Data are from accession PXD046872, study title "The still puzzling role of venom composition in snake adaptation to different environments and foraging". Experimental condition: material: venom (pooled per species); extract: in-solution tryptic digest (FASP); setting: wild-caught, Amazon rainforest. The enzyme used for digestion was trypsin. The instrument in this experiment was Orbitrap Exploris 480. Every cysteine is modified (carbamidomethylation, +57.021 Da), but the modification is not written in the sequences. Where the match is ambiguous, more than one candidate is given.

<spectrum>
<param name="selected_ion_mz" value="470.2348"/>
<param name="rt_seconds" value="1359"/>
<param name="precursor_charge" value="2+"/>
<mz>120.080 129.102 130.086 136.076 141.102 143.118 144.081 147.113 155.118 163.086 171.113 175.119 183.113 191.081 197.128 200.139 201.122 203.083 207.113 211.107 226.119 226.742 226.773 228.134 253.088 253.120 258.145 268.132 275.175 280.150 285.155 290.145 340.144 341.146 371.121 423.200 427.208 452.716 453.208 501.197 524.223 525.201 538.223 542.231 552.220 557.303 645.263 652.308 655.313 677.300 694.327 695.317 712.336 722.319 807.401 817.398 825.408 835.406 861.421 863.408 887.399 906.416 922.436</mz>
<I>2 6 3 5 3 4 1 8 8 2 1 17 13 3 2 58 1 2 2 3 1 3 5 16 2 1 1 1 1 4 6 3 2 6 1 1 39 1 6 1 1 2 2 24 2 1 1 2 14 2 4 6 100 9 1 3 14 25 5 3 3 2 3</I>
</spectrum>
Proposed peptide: NLGIDHDR
Certainty: near certain
Modifications: none; Elemental formula: C38H62N14O14; Calculated mass: 938.4570 Da; Precursor mass error: -2.1 ppm; Bonds covered: 6 of 7; Residues the ladder does not order: N1-L2
What each peak is:
- 143.118: internal-LG-CO
- 171.113: internal-LG
- 175.119: y1
- 200.139: a2
- 211.107: b2-NH3
- 228.134: b2
- 268.132: b3-NH3
- 285.155: b3
- 290.145: y2
- 423.200: internal-GIDH
- 427.208: y3
- 524.223: y4-H2O
- 525.201: y4-NH3
- 542.231: y4
- 655.313: y5
- 694.327: y6-H2O
- 712.336: y6